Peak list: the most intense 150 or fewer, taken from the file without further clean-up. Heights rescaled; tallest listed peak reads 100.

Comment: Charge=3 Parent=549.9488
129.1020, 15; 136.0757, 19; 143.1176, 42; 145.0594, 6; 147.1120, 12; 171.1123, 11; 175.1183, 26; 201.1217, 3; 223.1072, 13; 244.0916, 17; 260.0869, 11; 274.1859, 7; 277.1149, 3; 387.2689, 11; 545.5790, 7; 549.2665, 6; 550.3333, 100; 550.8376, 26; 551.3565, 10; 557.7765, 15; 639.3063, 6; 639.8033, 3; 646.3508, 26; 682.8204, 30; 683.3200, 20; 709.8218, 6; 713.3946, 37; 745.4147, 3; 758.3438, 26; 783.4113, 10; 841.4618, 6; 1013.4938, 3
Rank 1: GLISYTTEHNLSGQK
Confidence: very strong
Not ruled out: none
Mods: none
Monoisotopic mass: 1646.8264 Da
Mass error: -1.1 ppm
Explained intensity: 41%
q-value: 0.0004
Source protein: Iron-sulfur cluster-binding protein (PP_4259, Q88F40)
Location: 316-330
Taxon: Pseudomonas putida
Order taken from the database: G1-L2, T7-E8, N10-Q14
Fragment annotation:
147.11 → y1
646.35 → y6
783.41 → y7
1013.49 → y9
557.78 → y10²⁺
639.31 → y11²⁺
682.82 → y12²⁺
171.11 → b2
129.10 → y1-H2O
143.12 → a2
145.06 → int SG
201.12 → int IS
136.08 → immonium Y
639.80 → y11²⁺+i
683.32 → y12²⁺+i

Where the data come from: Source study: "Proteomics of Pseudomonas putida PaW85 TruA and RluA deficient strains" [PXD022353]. The biological source of the sample is Pseudomonas putida KT2440. Conditions of this sample: strain: PaW85 (KT2440 isogenic); material: whole cells; genotype: truA deletion; medium: M9 glucose + casamino acids; time: mid-log phase. The peptides result from digestion with trypsin. Source instrument: LTQ Orbitrap XL.